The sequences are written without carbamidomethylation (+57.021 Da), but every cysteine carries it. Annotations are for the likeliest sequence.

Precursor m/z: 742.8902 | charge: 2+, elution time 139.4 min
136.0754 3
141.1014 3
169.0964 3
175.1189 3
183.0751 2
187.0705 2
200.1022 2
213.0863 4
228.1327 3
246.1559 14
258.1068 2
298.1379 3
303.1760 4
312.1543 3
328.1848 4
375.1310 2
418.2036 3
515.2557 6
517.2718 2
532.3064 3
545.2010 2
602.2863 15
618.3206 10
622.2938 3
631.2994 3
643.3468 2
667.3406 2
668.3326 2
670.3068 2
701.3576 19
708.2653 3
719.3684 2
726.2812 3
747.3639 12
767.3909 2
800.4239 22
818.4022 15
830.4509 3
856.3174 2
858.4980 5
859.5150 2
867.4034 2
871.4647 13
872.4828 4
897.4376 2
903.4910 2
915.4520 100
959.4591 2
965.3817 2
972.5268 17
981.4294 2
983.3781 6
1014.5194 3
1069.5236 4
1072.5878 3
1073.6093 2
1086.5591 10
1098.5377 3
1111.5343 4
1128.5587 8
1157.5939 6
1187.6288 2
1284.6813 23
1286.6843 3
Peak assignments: 175.1189 [y1], 303.1760 [y3], 328.1848 [b3], 418.2036 [y4], 515.2557 [y5], 602.2863 [y6], 667.3406 [b7-H2O], 668.3326 [b7-NH3], 701.3576 [y7], 767.3909 [b8-NH3], 800.4239 [y8], 871.4647 [y9], 972.5268 [y10], 1069.5236 [y11-NH3], 1086.5591 [y11], 1157.5939 [y12]
Rank 1: VDLANTAVVSPDAGR (0.99)
Mods: none; Monoisotopic mass: 1483.7631 Da; Precursor error: +1.9 ppm; Intensity explained: 31%; From protein: Ribose-phosphate pyrophosphokinase (prs, A0A0V8RSJ5); Location: 167-181; Protein's organism: Schaalia odontolytica; Observed mass: 1483.766 Da

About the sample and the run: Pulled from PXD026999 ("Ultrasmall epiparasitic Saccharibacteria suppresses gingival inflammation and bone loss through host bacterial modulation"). Material from Schaalia odontolytica was analysed. Experimental condition: material: cell wall; medium: brain heart infusion (BHI) broth; time: 24 h growth; extract: mutanolysin-released cell wall proteins. The proteins had been digested by trypsin. MS used: Orbitrap Fusion.